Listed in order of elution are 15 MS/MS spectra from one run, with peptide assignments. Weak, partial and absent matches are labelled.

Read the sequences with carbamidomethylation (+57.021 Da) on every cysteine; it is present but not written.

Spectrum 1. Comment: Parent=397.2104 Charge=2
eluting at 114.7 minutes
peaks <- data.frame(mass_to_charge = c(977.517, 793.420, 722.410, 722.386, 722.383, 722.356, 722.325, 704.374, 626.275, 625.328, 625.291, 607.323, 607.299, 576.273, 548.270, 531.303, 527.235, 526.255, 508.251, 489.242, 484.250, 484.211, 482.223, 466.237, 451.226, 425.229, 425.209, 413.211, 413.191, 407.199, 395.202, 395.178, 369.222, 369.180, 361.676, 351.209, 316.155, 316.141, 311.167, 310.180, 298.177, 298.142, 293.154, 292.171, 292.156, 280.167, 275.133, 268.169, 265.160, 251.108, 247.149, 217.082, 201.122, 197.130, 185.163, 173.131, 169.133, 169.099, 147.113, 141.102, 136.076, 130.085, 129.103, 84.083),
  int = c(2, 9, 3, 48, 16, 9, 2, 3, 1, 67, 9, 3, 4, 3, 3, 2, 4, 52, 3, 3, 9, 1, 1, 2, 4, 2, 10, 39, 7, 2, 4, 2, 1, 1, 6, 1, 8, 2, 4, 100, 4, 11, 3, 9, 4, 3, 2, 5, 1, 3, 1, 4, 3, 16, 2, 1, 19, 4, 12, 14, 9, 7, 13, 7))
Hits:
- APVTDYK - 0.99
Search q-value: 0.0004 | Observed mass: 792.406 Da
Labelled peaks: 84.083 [imm(K-17)]; 129.103 [y_1-18]; 136.076 [imm(Y)]; 141.102 [a_2]; 147.113 [y_1]; 169.099 [b_2]; 169.133 [internal PV-28]; 173.131 [internal VT-28]; 197.130 [internal PV]; 201.122 [internal VT]; 217.082 [internal TD]; 268.169 [b_3]; 280.167 [internal PVT-18]; 292.171 [y_2-18]; 293.154 [y_2-17]; 298.142 [internal VTD-18]; 298.177 [internal PVT]; 310.180 [y_2]; 316.155 [internal VTD]; 351.209 [b_4-18]; 369.222 [b_4]; 407.199 [y_3-18]; 413.211 [internal PVTD]; 425.209 [y_3]; 466.237 [b_5-18]; 484.250 [b_5]; 508.251 [y_4-18]; 526.255 [y_4]; 576.273 [internal PVTDY]; 607.323 [y_5-18]; 625.328 [y_5]; 704.374 [y_6-18]; 722.383 [y_6]; 793.420 [precursor]

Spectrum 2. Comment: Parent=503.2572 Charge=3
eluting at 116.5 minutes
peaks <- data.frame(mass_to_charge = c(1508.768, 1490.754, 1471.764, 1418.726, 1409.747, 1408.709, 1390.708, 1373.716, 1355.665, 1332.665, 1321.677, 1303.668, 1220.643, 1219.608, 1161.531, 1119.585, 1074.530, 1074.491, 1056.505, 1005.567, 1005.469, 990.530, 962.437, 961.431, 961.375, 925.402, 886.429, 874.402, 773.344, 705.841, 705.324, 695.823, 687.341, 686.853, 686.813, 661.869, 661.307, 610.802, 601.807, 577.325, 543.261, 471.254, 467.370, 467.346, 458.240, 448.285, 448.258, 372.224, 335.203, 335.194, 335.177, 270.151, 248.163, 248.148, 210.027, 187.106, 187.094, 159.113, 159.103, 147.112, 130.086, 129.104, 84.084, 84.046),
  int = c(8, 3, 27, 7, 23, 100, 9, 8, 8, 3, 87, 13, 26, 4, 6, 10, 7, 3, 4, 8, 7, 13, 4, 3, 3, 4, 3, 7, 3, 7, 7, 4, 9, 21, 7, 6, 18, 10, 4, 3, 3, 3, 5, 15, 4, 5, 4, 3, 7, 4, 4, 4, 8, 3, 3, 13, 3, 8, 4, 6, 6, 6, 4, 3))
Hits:
- VSTTEQREEISTK - 0.90
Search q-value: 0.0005 | Observed mass: 1506.750 Da
Labelled peaks: 84.046 [imm(E-18)]; 84.084 [imm(K-17)]; 129.104 [y_1-18]; 130.086 [y_1-17]; 147.112 [y_1]; 159.113 [a_2]; 187.106 [b_2]; 248.163 [y_2]; 270.151 [b_3-18]; 335.194 [y_3]; 448.285 [y_4]; 543.261 [internal EQRE]; 577.325 [y_5]; 601.807 [y_10-18^2]; 610.802 [y_10^2]; 695.823 [y_12-18^2]; 990.530 [y_8]; 1119.585 [y_9]; 1220.643 [y_10]; 1303.668 [y_11-18]; 1321.677 [y_11]; 1390.708 [y_12-18]; 1408.709 [y_12]

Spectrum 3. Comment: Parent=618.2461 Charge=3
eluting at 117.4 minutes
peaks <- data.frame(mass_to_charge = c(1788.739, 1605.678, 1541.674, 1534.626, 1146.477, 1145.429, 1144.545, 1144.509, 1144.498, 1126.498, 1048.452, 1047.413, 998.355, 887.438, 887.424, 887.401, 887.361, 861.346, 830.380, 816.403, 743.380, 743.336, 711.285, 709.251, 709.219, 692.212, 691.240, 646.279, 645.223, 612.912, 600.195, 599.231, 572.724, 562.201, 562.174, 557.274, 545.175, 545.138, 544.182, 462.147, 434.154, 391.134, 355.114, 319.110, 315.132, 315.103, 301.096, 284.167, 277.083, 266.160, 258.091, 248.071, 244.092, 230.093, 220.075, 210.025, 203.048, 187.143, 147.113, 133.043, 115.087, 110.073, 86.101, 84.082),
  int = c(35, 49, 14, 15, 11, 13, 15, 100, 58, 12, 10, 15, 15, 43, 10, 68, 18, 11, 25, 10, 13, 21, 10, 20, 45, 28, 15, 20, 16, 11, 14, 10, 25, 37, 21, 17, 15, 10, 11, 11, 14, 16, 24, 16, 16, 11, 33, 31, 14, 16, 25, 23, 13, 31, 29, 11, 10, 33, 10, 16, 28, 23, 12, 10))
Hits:
- CSANEM(ox)PCGSGECIHK - 0.99
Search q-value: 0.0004 | Observed mass: 1851.716 Da
Labelled peaks: 84.082 [imm(K-17)]; 110.073 [imm(H)]; 133.043 [a_1]; 147.113 [y_1]; 220.075 [a_2]; 230.093 [internal PC-28]; 244.092 [internal NE]; 248.071 [b_2]; 258.091 [internal PC]; 266.160 [y_2-18]; 277.083 [internal EM(ox)]; 284.167 [y_2]; 301.096 [b_3-18]; 315.132 [internal ANE]; 319.110 [b_3]; 391.134 [internal NEM(ox)]; 462.147 [internal M(ox)PCG]; 544.182 [b_5-18]; 545.175 [b_5-17]; 557.274 [y_4]; 562.201 [b_5]; 645.223 [b_6-64]; 646.279 [y_11^2]; 691.240 [b_6-18]; 692.212 [b_6-17]; 709.219 [b_6]; 743.336 [y_6]; 830.380 [y_7]; 887.401 [y_8]; 1047.413 [y_9]; 1126.498 [y_10-18]; 1144.498 [y_10]; 1534.626 [y_13]; 1605.678 [y_14]

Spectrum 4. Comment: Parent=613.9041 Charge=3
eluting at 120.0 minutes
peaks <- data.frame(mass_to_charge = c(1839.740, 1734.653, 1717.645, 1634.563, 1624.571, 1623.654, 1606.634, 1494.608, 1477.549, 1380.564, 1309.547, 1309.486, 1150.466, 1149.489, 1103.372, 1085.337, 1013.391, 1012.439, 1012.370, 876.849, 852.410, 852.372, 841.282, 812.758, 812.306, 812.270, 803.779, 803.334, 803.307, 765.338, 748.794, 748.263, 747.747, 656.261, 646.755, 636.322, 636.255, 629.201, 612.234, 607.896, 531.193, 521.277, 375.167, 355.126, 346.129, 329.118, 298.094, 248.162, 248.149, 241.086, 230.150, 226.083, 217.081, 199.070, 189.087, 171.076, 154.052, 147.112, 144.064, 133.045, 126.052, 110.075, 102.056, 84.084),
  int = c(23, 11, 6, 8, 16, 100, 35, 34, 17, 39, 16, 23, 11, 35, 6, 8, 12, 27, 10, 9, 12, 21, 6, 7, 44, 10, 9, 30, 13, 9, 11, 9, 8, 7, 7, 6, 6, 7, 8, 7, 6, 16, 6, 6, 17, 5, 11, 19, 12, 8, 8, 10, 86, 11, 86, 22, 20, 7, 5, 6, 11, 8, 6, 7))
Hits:
- SEENACHCSEDCITK - 0.50
- SEENACHCSEDCLTK - 0.50
Observed mass: 1838.690 Da
Labelled peaks for the first candidate: 102.056 [imm(E)]; 110.075 [imm(H)]; 133.045 [imm(C(cam))]; 147.112 [y_1]; 189.087 [a_2]; 199.070 [b_2-18]; 217.081 [b_2]; 230.150 [y_2-18]; 248.162 [y_2]; 298.094 [internal CH]; 346.129 [b_3]; 375.167 [internal CIT]; 521.277 [y_4]; 531.193 [b_5]; 607.896 [precursor-18^3]; 636.322 [y_5]; 646.755 [y_10-17^2]; 765.338 [y_6]; 803.307 [y_13-18^2]; 803.779 [y_13-17^2]; 812.306 [y_13^2]; 852.372 [y_7]; 876.849 [y_14^2]; 1012.439 [y_8]; 1149.489 [y_9]; 1309.486 [y_10]; 1380.564 [y_11]; 1477.549 [y_12-17]; 1494.608 [y_12]; 1606.634 [y_13-17]; 1623.654 [y_13]; 1734.653 [y_14-18]

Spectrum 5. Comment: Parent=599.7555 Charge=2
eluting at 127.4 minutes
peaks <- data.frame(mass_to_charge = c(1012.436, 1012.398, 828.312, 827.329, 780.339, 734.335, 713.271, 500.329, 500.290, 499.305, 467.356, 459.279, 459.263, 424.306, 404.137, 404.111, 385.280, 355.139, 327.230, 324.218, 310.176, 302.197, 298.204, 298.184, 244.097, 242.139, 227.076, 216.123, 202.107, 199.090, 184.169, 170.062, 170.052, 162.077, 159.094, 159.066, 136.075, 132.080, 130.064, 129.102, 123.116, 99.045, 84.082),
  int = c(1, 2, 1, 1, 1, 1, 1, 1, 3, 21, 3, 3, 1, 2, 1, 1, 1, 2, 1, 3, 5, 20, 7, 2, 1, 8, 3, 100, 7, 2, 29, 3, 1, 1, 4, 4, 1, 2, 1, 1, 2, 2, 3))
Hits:
- WGQNCQDYK - 0.90
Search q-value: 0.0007 | Observed mass: 1197.496 Da
Labelled peaks: 84.082 [imm(K-17)]; 129.102 [y_1-18]; 136.075 [imm(Y)]; 159.094 [imm(W)]; 310.176 [y_2]; 355.139 [b_3-17]; 713.271 [y_5]; 827.329 [y_6]; 1012.398 [y_8]

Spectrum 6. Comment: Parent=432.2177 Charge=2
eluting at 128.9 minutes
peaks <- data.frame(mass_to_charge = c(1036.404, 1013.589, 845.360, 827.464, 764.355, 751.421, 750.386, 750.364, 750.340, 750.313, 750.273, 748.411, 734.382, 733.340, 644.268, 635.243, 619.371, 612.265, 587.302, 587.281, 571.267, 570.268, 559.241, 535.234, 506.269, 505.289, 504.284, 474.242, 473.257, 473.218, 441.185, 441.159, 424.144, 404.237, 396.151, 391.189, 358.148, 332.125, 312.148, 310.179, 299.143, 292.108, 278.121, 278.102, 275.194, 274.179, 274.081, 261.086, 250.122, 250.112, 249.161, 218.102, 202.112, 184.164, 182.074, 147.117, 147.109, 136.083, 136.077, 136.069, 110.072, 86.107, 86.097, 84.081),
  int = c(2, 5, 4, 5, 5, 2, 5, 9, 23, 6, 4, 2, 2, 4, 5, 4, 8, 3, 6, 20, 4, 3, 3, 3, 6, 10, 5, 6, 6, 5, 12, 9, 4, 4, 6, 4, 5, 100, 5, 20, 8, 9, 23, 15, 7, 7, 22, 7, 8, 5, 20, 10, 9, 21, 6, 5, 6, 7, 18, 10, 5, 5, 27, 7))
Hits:
- DELDIMK - 0.90
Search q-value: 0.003 | Observed mass: 862.421 Da
Labelled peaks: 84.081 [imm(K-17)]; 86.097 [imm(L/I)]; 147.109 [y_1]; 310.179 [y_5^2]; 358.148 [b_3]; 506.269 [y_4]; 619.371 [y_5]; 748.411 [y_6]

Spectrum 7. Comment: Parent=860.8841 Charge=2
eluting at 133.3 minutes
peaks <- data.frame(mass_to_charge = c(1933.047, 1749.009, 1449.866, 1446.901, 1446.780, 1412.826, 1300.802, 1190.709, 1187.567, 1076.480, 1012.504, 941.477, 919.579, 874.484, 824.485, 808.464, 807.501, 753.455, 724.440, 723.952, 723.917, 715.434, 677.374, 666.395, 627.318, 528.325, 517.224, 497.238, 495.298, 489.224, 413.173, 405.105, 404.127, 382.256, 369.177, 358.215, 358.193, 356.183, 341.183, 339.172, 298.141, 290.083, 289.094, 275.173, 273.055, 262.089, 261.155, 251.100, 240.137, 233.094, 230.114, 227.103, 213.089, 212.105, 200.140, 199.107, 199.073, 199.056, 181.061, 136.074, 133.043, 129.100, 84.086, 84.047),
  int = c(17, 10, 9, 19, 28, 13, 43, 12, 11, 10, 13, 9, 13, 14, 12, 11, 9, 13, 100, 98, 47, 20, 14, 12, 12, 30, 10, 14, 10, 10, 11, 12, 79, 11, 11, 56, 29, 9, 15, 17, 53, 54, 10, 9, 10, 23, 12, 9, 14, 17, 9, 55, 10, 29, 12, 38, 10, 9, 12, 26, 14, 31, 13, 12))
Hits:
- CENIQASNIM(ox)ADPNK - 0.90
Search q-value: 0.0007 | Species: Xenopus laevis | Observed mass: 1719.754 Da
Labelled peaks: 84.047 [imm(E-18)]; 129.100 [y_1-18]; 133.043 [a_1]; 261.155 [y_2]; 262.089 [a_2]; 290.083 [b_2]; 341.183 [y_3-17]; 358.215 [y_3]; 404.127 [b_3]; 489.224 [a_4]; 517.224 [b_4]; 627.318 [y_6-64]; 941.477 [y_9-64]; 1012.504 [y_10-64]; 1076.480 [y_10]; 1187.567 [y_11-17]

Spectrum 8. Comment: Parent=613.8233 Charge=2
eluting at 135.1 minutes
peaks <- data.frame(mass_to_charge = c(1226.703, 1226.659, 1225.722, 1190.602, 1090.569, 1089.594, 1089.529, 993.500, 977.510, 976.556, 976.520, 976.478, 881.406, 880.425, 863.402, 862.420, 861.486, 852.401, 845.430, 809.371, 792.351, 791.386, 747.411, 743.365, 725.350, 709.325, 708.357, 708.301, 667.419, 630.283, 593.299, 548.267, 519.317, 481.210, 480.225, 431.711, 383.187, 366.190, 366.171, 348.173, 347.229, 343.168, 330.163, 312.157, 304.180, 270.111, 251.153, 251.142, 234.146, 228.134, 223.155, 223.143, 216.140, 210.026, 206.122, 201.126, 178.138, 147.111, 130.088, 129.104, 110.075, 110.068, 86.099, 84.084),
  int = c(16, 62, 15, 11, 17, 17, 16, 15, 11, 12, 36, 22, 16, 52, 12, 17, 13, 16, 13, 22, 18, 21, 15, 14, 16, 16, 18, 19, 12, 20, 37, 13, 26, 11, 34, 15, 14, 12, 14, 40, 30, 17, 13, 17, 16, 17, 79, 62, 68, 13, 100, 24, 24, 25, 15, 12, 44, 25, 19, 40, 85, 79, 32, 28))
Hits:
- HLDNLDTALSK - 0.98
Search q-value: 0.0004 | Observed mass: 1225.632 Da
Labelled peaks: 84.084 [imm(K-17)]; 86.099 [imm(L/I)]; 110.075 [a_1]; 129.104 [y_1-18]; 130.088 [y_1-17]; 147.111 [y_1]; 201.126 [internal LS]; 216.140 [y_2-18]; 223.155 [a_2]; 228.134 [internal NL]; 234.146 [y_2]; 251.153 [b_2]; 312.157 [internal LDT-18]; 330.163 [internal LDT]; 347.229 [y_3]; 348.173 [b_3-18]; 366.171 [b_3]; 431.711 [b_8-18^2]; 480.225 [b_4]; 519.317 [y_5]; 593.299 [b_5]; 708.357 [b_6]; 747.411 [y_7]; 791.386 [b_7-18]; 792.351 [b_7-17]; 809.371 [b_7]; 861.486 [y_8]; 862.420 [b_8-18]; 863.402 [b_8-17]; 880.425 [b_8]; 976.478 [y_9]; 993.500 [b_9]; 1089.594 [y_10]

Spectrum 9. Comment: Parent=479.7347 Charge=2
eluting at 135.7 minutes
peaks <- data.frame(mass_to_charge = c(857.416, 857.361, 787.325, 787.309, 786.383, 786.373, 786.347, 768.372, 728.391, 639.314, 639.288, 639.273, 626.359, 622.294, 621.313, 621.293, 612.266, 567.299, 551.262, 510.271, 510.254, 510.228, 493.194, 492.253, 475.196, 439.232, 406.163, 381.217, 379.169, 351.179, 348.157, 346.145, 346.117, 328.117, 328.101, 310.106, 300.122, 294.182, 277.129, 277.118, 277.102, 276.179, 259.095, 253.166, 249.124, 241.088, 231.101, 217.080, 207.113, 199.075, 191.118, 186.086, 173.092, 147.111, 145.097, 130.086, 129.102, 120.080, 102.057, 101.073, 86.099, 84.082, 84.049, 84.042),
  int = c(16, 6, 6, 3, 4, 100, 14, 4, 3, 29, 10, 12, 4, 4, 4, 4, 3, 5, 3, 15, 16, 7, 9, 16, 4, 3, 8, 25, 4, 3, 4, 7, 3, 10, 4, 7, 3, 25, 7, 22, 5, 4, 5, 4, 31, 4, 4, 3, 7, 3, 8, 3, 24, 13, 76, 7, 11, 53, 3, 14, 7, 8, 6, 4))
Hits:
- TAFEESFK - 0.99
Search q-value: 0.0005 | Observed mass: 957.455 Da
Labelled peaks: 84.042 [imm(E-18)]; 84.082 [imm(K-17)]; 102.057 [imm(E)]; 120.080 [imm(F)]; 129.102 [y_1-18]; 130.086 [y_1-17]; 145.097 [a_2]; 147.111 [y_1]; 173.092 [b_2]; 199.075 [internal ES-18]; 217.080 [internal ES]; 231.101 [internal EE-28]; 249.124 [internal FE-28]; 259.095 [internal EE]; 277.118 [internal FE]; 294.182 [y_2]; 348.157 [internal AFE]; 381.217 [y_3]; 406.163 [internal FEE]; 492.253 [y_4-18]; 493.194 [internal FEES]; 510.254 [y_4]; 621.293 [y_5-18]; 622.294 [y_5-17]; 639.288 [y_5]; 768.372 [y_6-18]; 786.373 [y_6]; 857.416 [y_7]

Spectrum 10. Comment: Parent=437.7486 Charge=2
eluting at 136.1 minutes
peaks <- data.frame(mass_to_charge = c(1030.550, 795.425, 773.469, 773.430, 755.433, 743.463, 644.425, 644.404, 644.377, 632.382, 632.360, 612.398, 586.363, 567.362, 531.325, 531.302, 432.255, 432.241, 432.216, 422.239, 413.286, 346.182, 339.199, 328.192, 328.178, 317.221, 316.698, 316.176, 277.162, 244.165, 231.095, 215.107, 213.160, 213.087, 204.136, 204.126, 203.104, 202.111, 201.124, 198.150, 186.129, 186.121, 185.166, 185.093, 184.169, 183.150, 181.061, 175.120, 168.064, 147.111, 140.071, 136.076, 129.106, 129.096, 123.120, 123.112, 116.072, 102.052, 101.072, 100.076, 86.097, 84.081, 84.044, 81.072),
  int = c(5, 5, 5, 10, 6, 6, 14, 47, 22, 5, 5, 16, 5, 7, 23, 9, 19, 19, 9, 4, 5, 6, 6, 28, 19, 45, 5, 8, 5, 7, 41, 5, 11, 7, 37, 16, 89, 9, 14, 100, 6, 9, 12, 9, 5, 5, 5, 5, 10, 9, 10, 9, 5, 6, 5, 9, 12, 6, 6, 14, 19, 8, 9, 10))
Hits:
- TELVDIGK - 0.99
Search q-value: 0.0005 | Observed mass: 873.483 Da
Labelled peaks: 84.044 [imm(E-18)]; 84.081 [imm(K-17)]; 86.097 [imm(L/I)]; 102.052 [imm(E)]; 147.111 [y_1]; 186.121 [y_2-18]; 203.104 [a_2]; 204.136 [y_2]; 213.087 [b_2-18]; 231.095 [b_2]; 316.176 [a_3]; 317.221 [y_3]; 328.192 [internal LVD]; 432.241 [y_4]; 531.325 [y_5]; 644.404 [y_6]; 755.433 [y_7-18]; 773.430 [y_7]

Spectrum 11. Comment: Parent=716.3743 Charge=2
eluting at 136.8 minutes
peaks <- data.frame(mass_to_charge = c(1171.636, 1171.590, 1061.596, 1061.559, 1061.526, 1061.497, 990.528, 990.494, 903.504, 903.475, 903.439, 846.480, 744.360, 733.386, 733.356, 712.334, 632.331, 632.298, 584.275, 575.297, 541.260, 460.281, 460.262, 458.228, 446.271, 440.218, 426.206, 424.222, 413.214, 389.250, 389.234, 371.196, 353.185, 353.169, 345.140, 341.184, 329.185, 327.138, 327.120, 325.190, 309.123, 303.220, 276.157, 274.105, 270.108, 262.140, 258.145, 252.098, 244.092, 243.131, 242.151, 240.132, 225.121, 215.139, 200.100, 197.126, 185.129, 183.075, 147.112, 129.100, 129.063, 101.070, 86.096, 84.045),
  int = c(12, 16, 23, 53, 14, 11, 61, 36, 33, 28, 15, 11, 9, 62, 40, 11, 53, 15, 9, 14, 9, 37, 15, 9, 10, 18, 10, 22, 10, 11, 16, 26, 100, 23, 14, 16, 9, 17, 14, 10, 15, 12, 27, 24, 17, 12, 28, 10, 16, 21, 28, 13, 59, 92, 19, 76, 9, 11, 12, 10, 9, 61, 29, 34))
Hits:
- ELQASGLTGDALEK - 0.99
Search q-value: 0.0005 | Species: Xenopus laevis | Observed mass: 1430.734 Da
Labelled peaks: 84.045 [imm(E-18)]; 86.096 [imm(L/I)]; 101.070 [imm(Q)]; 147.112 [y_1]; 185.129 [internal AL]; 200.100 [internal QA]; 215.139 [a_2]; 225.121 [b_2-18]; 242.151 [internal LQ]; 243.131 [b_2]; 244.092 [internal GDA]; 258.145 [y_2-18]; 274.105 [internal TGD]; 276.157 [y_2]; 329.185 [internal ASGL]; 345.140 [internal TGDA]; 353.185 [b_3-18]; 371.196 [b_3]; 389.234 [y_3]; 424.222 [b_4-18]; 460.281 [y_4]; 575.297 [y_5]; 632.331 [y_6]; 733.386 [y_7]; 846.480 [y_8]; 903.475 [y_9]; 990.494 [y_10]; 1061.559 [y_11]; 1171.590 [y_12-18]

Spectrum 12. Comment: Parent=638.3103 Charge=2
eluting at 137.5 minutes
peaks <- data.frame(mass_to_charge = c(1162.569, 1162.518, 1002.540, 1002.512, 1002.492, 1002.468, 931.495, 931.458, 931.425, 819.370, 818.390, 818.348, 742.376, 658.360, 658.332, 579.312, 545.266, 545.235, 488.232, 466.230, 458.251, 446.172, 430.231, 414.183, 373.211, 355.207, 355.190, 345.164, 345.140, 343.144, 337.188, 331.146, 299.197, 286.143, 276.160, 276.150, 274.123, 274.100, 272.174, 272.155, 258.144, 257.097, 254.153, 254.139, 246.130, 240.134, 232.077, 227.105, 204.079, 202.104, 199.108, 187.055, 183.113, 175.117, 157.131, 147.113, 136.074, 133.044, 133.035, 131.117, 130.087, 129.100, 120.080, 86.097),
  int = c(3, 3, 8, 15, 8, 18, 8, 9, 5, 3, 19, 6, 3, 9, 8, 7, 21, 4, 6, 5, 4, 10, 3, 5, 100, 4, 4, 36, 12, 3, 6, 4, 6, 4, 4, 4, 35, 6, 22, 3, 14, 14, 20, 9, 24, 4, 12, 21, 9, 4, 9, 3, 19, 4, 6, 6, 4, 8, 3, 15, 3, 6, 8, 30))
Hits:
- LCALCIGDPEK - 0.99
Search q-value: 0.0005 | Observed mass: 1274.606 Da
Labelled peaks: 86.097 [imm(L/I)]; 129.100 [y_1-18]; 130.087 [y_1-17]; 133.044 [imm(C(cam))]; 147.113 [y_1]; 199.108 [internal PE-28]; 204.079 [internal CA-28]; 227.105 [internal PE]; 232.077 [internal CA]; 246.130 [a_2]; 258.144 [y_2-18]; 274.123 [b_2]; 276.160 [y_2]; 286.143 [internal IGD]; 331.146 [internal CIG]; 345.164 [b_3]; 355.190 [y_3-18]; 373.211 [y_3]; 446.172 [internal CIGD]; 458.251 [b_4]; 466.230 [y_8^2]; 488.232 [y_4]; 545.266 [y_5]; 658.332 [y_6]; 818.390 [y_7]; 931.458 [y_8]; 1002.492 [y_9]; 1162.518 [y_10]

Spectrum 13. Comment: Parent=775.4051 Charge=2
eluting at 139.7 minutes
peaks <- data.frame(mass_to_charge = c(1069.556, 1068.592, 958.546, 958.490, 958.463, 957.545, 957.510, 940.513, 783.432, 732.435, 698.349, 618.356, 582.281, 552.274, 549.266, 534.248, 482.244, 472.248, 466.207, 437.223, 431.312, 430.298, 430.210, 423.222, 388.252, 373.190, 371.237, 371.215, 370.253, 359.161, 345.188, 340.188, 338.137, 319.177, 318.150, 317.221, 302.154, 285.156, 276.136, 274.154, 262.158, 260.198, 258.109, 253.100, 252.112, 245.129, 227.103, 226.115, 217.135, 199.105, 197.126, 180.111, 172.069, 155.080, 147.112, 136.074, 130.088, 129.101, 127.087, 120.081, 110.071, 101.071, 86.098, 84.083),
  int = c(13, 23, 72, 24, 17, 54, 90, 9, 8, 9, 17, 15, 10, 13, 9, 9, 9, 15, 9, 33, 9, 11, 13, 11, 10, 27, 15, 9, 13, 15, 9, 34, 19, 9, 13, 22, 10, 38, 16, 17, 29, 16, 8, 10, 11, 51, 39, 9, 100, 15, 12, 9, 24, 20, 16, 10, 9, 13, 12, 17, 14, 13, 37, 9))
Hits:
- YGPFQPELTEQLK - 0.99
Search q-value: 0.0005 | Observed mass: 1548.796 Da
Labelled peaks: 84.083 [imm(K-17)]; 86.098 [imm(L/I)]; 101.071 [imm(Q)]; 120.081 [imm(F)]; 129.101 [y_1-18]; 130.088 [y_1-17]; 136.074 [imm(Y)]; 147.112 [y_1]; 260.198 [y_2]; 302.154 [internal GPF]; 318.150 [b_3]; 340.188 [internal PEL]; 359.161 [internal TEQ]; 371.237 [y_3-17]; 373.190 [internal PFQ]; 388.252 [y_3]; 430.210 [internal GPFQ]; 618.356 [y_5]; 940.513 [y_8-17]; 957.510 [y_8]; 1068.592 [y_9-17]

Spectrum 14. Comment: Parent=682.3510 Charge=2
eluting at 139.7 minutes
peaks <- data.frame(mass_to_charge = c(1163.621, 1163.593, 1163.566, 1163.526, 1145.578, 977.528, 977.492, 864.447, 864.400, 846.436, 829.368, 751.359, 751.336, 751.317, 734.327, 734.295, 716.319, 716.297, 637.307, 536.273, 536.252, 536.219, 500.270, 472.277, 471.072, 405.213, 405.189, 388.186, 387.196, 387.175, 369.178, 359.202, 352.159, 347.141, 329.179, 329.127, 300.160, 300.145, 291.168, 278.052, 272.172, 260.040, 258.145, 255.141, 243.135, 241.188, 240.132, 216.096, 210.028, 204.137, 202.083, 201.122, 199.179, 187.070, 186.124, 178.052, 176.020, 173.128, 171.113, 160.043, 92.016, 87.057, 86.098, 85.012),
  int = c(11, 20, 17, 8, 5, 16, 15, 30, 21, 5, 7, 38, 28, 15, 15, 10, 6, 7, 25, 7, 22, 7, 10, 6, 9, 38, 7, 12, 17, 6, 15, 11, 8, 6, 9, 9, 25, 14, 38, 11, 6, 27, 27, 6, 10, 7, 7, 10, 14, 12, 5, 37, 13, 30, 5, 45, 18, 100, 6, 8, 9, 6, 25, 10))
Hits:
- SLGELINTMNSGK - 0.99
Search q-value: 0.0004 | Species: Xenopus laevis | Observed mass: 1362.687 Da
Labelled peaks: 86.098 [imm(L/I)]; 87.057 [imm(N)]; 171.113 [internal LG]; 173.128 [a_2]; 186.124 [y_2-18]; 187.070 [internal GE]; 201.122 [b_2]; 202.083 [internal NS]; 204.137 [y_2]; 216.096 [internal NT]; 240.132 [b_3-18]; 243.135 [internal EL]; 258.145 [b_3]; 291.168 [y_3]; 300.160 [internal LGE]; 329.127 [internal NTM-18]; 329.179 [internal INT]; 347.141 [internal NTM]; 369.178 [b_4-18]; 387.196 [b_4]; 388.186 [y_4-17]; 405.213 [y_4]; 472.277 [a_5]; 500.270 [b_5]; 536.252 [y_5]; 637.307 [y_6]; 734.327 [y_7-17]; 751.336 [y_7]; 846.436 [y_8-18]; 864.447 [y_8]; 977.492 [y_9]; 1145.578 [y_11-18]; 1163.566 [y_11]

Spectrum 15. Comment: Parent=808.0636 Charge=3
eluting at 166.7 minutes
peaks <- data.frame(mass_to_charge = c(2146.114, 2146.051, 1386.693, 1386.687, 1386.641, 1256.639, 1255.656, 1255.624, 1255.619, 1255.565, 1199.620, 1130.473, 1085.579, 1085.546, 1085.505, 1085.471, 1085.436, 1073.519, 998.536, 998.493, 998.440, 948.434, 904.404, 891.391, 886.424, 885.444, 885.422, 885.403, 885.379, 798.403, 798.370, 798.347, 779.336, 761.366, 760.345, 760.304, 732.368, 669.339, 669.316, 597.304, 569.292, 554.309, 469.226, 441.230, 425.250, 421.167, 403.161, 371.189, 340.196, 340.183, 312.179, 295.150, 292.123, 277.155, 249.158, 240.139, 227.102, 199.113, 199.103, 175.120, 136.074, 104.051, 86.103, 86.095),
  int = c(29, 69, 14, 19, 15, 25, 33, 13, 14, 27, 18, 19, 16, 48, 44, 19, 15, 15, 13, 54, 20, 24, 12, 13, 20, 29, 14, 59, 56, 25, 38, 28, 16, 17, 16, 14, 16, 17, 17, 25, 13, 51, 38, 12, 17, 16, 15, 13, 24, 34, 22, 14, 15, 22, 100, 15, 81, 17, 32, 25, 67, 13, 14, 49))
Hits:
- LYPELEQYMGLSLSEDEIHR - 0.99
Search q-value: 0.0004 | Observed mass: 2421.169 Da
Labelled peaks: 86.095 [imm(L/I)]; 104.051 [imm(M)]; 136.074 [imm(Y)]; 175.120 [y_1]; 227.102 [internal PE]; 249.158 [a_2]; 277.155 [b_2]; 295.150 [y_2-17]; 312.179 [y_2]; 340.183 [internal PEL]; 371.189 [internal LEQ]; 403.161 [internal EQY-18]; 421.167 [internal EQY]; 425.250 [y_3]; 469.226 [internal PELE]; 554.309 [y_4]; 669.339 [y_5]; 760.345 [internal PELEQY]; 798.370 [y_6]; 885.403 [y_7]; 998.493 [y_8]; 1073.519 [y_18^2]; 1085.505 [y_9]; 1255.624 [y_11]; 1386.687 [y_12]; 2146.051 [y_18]

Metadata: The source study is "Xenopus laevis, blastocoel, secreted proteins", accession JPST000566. The sample derives from Xenopus laevis. Proteome analysis of blastocoel fluid from Xenopus laevis embryos to identify secreted proteins, using sensitive nanoLC-MS/MS with miniaturized spray columns. NanoLC-MS/MS with miniaturized spray columns on Orbitrap Fusion Lumos, TripleTOF 5600 or Q Exactive. The protease used was trypsin.